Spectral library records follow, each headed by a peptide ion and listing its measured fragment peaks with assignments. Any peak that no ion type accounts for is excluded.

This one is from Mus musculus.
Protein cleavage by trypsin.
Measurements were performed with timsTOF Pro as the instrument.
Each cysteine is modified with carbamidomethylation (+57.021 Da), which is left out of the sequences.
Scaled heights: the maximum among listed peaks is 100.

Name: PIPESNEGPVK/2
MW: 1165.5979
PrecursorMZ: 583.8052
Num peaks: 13
400.257 3 y4
529.299 1 y5
557.220 3 internal PESNE
614.239 2 internal PESNEG
621.293 1 b6-NH3
626.312 1 y6-NH3
643.334 1 y6
730.373 12 y7
859.414 11 y8
938.451 2 y9-H2O
939.446 3 y9-NH3
956.469 100 y9
1069.551 13 y10
Probability correct: 0.99